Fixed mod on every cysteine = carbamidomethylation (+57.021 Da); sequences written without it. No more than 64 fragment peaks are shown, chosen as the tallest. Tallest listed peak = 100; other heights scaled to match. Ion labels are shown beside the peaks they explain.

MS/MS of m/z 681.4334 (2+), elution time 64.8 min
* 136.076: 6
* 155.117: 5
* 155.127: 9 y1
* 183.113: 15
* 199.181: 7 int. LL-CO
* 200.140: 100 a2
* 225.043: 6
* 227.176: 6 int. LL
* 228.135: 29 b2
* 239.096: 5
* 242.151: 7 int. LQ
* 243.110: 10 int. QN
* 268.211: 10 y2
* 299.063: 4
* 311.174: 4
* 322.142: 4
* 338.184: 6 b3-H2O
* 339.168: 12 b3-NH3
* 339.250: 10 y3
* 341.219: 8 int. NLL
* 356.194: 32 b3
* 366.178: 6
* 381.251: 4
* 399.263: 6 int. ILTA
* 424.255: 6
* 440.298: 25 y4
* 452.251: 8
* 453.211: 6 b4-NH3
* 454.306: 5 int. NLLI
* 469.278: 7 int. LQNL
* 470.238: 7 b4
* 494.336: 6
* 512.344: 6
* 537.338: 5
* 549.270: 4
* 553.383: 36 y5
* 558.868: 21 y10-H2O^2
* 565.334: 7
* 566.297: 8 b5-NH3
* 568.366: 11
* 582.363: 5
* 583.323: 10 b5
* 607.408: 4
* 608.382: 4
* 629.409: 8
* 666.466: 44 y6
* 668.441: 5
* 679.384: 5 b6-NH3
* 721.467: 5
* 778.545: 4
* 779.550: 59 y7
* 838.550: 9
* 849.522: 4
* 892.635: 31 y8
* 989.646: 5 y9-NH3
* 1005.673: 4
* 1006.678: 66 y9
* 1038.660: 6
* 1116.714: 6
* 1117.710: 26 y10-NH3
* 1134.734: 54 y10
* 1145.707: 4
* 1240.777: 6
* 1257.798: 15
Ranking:
1. NLQNLLILTAIK(+8.01) | 0.99
Elemental formula: C56[13C]6H112N14[15N]2O17 | Calculated monoisotopic mass: 1360.8533 Da | Precursor mass error: -0.8 ppm | Intensity explained: 77% | Cleavages seen: 10 of 11 | Observed mass: 1360.852 Da | Order taken from the database: N1-L2

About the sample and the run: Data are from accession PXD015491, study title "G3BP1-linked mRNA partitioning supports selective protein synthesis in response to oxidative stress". This one is from Homo sapiens. Conditions of this sample: strain: PC-3; material: cells; extract: streptavidin pull-down of APEX-biotinylated proteins; silac mix: light empty-vector APEX control and heavy APEX-G3BP1. Enzyme used for proteolysis: trypsin. The peptide ions were fragmented by HCD; the mass spectrometer was Orbitrap Fusion Lumos.